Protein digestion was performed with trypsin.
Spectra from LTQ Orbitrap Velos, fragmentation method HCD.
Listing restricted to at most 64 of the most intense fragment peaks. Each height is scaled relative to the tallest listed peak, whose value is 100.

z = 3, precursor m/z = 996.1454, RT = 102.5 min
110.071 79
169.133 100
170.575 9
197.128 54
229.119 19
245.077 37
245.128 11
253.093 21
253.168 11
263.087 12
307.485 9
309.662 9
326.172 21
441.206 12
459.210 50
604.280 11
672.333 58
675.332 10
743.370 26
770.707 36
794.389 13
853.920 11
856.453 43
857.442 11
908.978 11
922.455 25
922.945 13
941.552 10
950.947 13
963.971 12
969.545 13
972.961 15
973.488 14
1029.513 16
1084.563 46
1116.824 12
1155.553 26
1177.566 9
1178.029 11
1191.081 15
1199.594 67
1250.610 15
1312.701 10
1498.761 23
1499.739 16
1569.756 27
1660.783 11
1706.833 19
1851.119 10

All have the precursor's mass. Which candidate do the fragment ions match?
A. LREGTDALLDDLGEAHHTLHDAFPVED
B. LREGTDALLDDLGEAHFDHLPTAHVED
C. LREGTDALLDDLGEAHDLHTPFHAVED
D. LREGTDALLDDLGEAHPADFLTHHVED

A, that is, LREGTDALLDDLGEAHHTLHDAFPVED.

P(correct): 99%
Peak identities:
mz,ion
169.133,internal PV-CO
110.071,imm H
1199.594,b11+
672.333,b6+
197.128,internal PV
459.210,y4+
1084.563,b10+
856.453,b8+
245.077,y2-H2O+
1569.756,b15+
1155.553,b21++
743.370,b7+
922.455,b17++
253.093,internal HD
326.172,internal PVE
1706.833,b16+
229.119,internal LD
1029.513,b19++
1191.081,b22++
972.961,b18++
969.545,b9+
963.971,b18-H2O++
263.087,y2+
253.168,b2-NH3+
245.128,internal FP
853.920,b16++